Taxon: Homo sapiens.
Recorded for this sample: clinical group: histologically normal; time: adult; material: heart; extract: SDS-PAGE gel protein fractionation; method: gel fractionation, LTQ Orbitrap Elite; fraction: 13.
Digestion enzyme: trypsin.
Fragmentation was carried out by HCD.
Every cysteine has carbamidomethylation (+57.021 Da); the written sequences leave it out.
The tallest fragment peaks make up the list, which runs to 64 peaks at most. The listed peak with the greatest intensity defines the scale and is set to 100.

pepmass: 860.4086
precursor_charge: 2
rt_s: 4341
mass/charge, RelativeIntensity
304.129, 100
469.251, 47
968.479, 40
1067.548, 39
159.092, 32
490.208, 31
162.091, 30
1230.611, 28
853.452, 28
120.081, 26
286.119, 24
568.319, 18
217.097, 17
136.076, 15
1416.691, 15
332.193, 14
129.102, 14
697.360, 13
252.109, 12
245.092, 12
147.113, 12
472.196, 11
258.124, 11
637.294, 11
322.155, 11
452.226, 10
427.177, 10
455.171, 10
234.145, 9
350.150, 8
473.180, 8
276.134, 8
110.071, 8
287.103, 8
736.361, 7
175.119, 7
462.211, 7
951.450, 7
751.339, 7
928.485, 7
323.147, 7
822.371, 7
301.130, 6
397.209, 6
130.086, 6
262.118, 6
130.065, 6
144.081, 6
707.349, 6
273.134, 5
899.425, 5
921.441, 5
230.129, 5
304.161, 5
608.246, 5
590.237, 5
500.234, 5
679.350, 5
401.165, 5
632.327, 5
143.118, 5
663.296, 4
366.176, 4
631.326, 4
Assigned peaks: 147.113 y1 +K, 332.193 y3 +NA, 469.251 y4 +H, 568.319 y5 +V, 697.360 y6 +E, 853.452 y8 +GV, 968.479 y9 +D, 1067.548 y10 +V, 1230.611 y11 +Y, 1416.691 y12 +W, 304.129 b2 +[+42.0106]-FN, 490.208 b3 +W, 129.102 y1-H2O, 130.086 y1-NH3, 452.226 y4-NH3, 679.350 y6-H2O, 951.450 y9-NH3, 286.119 b2-H2O, 287.103 b2-NH3, 472.196 b3-H2O, 473.180 b3-NH3, 162.091 a1, 276.134 a2, 462.211 a3, 252.109 internal-HN, 273.134 internal-NW-CO, 301.130 internal-NW, 322.155 internal-WY-CO, 323.147 internal-HNA, 350.150 internal-WY, 366.176 internal-EVH, 401.165 internal-DGVE, 110.071 H immonium, 120.081 F immonium, 136.076 Y immonium, 159.092 W immonium
Best candidate: [+42.0106]-FNWYVDGVEVHNAK
Confidence in the match: secure
Modified residues: acetylation on the N-terminus; Monoisotopic mass: 1718.8053 Da; Mass error: -1.5 ppm; Cleavages seen: 10 of 13; Measured neutral mass: 1718.803 Da; Residues whose order the peaks leave open: F1-N2, G7-V8, N12-A13